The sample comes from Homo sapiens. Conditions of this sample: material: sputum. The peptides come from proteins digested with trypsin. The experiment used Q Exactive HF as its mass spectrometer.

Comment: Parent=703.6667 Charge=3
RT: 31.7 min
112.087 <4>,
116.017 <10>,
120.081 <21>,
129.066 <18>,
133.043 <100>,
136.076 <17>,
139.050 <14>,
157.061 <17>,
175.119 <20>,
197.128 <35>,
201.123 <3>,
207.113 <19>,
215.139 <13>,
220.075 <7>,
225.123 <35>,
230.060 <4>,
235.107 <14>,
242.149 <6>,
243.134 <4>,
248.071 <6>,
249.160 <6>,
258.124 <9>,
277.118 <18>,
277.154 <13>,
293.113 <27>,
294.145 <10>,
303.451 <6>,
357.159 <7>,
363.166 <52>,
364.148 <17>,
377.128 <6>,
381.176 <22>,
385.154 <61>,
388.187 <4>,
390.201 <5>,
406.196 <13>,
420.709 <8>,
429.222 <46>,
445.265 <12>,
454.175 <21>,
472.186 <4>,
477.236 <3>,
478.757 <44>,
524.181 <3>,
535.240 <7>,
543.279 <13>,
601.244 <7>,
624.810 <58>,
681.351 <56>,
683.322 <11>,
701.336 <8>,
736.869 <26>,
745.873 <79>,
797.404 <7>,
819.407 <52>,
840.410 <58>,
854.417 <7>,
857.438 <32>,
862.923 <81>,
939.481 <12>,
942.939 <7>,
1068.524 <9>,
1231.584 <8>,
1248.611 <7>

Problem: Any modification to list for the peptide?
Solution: Yes, as follows: cyclisation to pyroglutamate on the N-terminus and carbamidomethylation on C3.

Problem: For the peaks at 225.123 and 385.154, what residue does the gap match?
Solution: Spacing 160.031 -> cysteine (C) with carbamidomethylation, residue mass 160.031.

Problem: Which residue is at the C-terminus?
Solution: Arginine, i.e. R.

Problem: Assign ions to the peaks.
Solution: 175.119 -> y1 +R | 445.265 -> y3 +NR | 857.438 -> y6 +PWE | 429.222 -> y6 2+ | 478.757 -> y7 2+ +V | 543.279 -> y8 2+ +E | 1248.611 -> y9 +Y | 624.810 -> y9 2+ | 681.351 -> y10 2+ +I | 745.873 -> y11 2+ +E | 819.407 -> y12 2+ +F | 862.923 -> y13 2+ +S | 942.939 -> y14 2+ +C(+57.02) | 225.123 -> b2 +(-17.03)-QL | 385.154 -> b3 +C(+57.02) | 472.186 -> b4 +S | 840.410 -> y6-NH3 | 420.709 -> y6-NH3 2+ | 939.481 -> y7-NH3 | 1068.524 -> y8-NH3 | 1231.584 -> y9-NH3 | 736.869 -> y11-H2O 2+ | 854.417 -> y13-NH3 2+ | 207.113 -> b2-H2O | 454.175 -> b4-H2O | 601.244 -> b5-H2O | 197.128 -> a2 | 357.159 -> a3 | 215.139 -> internal EI-CO | 220.075 -> internal C(+57.02)S-CO | 230.060 -> internal C(+57.02)S-H2O | 235.107 -> internal SF | 243.134 -> internal EI | 248.071 -> internal C(+57.02)S | 249.160 -> internal IY-CO | 277.118 -> internal FE | 277.154 -> internal IY | 293.113 -> internal YE | 364.148 -> internal SFE | 388.187 -> internal EIY-H2O | 390.201 -> internal FEI | 406.196 -> internal EIY | 477.236 -> internal SFEI | 524.181 -> internal C(+57.02)SFE | 535.240 -> internal EIYE | 683.322 -> internal PWENR | 112.087 -> R-NH3 immonium | 120.081 -> F immonium | 133.043 -> C(cam) immonium | 136.076 -> Y immonium

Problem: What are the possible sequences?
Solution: (-17.03)-QLC(+57.02)SFEIYEVPWENRR (confidence 99%)

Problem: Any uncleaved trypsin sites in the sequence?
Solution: missed=1; after R15.

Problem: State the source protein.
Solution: Cystatin-SN (CST1, P01037), residues 116 to 131.

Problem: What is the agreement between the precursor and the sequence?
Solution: Theory gives m/z 703.6668; the error is then -0.1 ppm.

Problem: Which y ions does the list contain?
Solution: y1, y3, y6, y7, y8, y9, y10, y11, y12, y13 and y14.